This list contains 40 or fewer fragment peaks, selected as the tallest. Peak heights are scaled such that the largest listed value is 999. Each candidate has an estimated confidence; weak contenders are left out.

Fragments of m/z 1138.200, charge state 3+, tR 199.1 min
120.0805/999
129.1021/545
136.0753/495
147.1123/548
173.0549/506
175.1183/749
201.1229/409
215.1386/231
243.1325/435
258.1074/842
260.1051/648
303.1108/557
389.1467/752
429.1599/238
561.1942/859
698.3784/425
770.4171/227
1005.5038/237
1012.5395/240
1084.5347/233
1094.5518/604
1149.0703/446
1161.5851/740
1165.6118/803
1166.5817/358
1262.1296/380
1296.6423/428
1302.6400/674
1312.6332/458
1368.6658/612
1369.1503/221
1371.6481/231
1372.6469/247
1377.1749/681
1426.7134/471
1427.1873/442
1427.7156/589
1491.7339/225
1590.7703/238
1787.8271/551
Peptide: [Carbamyl]-EMQEVETNLQEVVFDYLHATAYQNTALGR
Certainty: 0.90
Not ruled out: none in contention
PTMs: carbamylation on the N-terminus
Explained intensity: 49%
Order not shown by the fragments: M2-E4, E6-T7, N8-Q10, E11-L17, H18-A19, T20-G28
Fragment annotation:
- imm F, 120.0805
- b4, 561.1942
- QE internal, 258.1074
- MQE internal, 389.1467
- y1, 175.1183
- y24^2, 1377.1749
- y12, 1302.6400
- MQ internal, 260.1051
- y24-17^2, 1368.6658
- y10, 1094.5518
- b1, 173.0549
- imm Y, 136.0753
- y25^2, 1426.7134
- y22^2, 1262.1296
- y19^2, 1084.5347

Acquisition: The sample derives from Homo sapiens. Conditions of this sample: run type: fraction series; strain: HEK293; material: cells; dose: 1 mg peptide; fraction: 01. Peptides were generated by digestion with trypsin. The method of fragmentation was HCD.